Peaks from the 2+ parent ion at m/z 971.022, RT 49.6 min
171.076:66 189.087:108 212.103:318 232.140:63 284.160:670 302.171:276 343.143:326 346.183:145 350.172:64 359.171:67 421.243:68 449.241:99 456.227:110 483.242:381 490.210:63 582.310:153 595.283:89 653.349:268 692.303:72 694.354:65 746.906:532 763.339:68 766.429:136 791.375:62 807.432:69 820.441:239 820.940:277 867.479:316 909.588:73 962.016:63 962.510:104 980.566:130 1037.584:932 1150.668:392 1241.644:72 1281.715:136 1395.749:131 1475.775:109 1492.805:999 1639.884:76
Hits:
  STIFPNMIGLTIAVHNGR - 99%
Modified residues: none | Formula: C86H141N25O24S | Calculated mass: 1940.0302 Da | Bond coverage: 15 of 17 | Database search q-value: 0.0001 | Neutral mass: 1940.029 Da
Fragment assignments:
  171.076 b2-H2O
  189.087 b2
  212.103 internal PN
  232.140 y2
  284.160 b3-H2O
  302.171 b3
  343.143 internal PNM
  346.183 y3
  359.171 internal FPN
  421.243 a4
  449.241 b4
  456.227 internal PNMI
  483.242 y4
  490.210 internal FPNM
  582.310 y5
  653.349 y6
  746.906 y14 2+
  766.429 y7
  791.375 b7
  820.441 y15 2+
  820.940 y15 2+ isotope
  867.479 y8
  962.016 precursor-H2O 2+
  962.510 precursor-NH3 2+
  980.566 y9
  1037.584 y10
  1150.668 y11
  1281.715 y12
  1395.749 y13
  1475.775 y14-NH3
  1492.805 y14
  1639.884 y15

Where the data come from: Recorded for this sample: method: data-dependent acquisition. Protein digestion was performed with trypsin. Fragmentation technique: HCD.